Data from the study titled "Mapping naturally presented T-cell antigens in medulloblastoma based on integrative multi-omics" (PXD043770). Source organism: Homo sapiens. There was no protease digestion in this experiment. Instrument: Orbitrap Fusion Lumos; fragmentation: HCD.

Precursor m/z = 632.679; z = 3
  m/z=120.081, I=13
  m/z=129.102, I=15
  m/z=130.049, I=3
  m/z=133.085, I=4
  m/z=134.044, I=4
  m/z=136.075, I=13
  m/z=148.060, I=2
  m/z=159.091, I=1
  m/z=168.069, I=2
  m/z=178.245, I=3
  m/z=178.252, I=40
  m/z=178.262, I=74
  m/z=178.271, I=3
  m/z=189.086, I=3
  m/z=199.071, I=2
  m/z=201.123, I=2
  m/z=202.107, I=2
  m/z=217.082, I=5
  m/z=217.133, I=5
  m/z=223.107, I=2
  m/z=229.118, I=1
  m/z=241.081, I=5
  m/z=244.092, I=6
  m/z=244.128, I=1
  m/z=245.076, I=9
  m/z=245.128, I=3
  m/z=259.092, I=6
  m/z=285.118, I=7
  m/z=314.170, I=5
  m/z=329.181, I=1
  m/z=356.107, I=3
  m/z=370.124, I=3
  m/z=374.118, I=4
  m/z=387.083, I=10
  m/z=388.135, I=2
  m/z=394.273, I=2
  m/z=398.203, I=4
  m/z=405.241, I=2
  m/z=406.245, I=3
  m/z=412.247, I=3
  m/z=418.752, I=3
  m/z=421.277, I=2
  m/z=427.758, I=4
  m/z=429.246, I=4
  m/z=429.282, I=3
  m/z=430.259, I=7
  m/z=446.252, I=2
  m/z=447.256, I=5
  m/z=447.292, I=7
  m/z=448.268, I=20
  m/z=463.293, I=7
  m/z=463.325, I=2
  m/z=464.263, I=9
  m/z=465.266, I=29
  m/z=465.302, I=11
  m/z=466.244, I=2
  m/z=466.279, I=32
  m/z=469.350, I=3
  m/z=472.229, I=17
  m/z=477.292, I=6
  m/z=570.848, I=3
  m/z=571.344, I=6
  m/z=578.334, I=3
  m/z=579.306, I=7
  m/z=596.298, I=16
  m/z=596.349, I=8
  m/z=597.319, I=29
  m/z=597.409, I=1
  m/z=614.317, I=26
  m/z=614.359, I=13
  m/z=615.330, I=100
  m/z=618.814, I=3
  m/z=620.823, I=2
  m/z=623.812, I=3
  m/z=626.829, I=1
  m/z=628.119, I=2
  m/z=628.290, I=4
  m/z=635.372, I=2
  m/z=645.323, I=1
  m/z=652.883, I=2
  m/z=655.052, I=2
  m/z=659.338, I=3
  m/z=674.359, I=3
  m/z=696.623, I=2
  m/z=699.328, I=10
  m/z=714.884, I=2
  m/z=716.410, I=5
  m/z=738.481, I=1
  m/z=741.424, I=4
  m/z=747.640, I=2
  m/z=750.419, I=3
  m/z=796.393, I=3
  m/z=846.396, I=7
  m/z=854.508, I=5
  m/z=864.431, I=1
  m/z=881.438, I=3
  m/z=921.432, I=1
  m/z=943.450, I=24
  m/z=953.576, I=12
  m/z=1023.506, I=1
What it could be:
1) AGDLQKKLVPFATELHE | 0.99
Formula: C86H138N22O26; Theoretical neutral mass: 1895.0153 Da; Bonds covered: 10 of 16; Protein: Apolipoprotein A-IV (APOA4, P06727); Residues: 73-89; Organism: Homo sapiens; Neutral mass: 1895.015 Da
Annotated peaks: 120.081 imm. F, 130.049 y1-H2O, 148.060 y1, 244.092 b3, 285.118 y2, 398.203 y3, 418.752 b8-H2O²⁺, 427.758 b8²⁺, 472.229 y8²⁺, 477.292 b9²⁺, 596.298 b6-NH3, 628.290 y5, 699.328 y6, 741.424 b7, 846.396 y7, 854.508 b8, 943.450 y8, 953.576 b9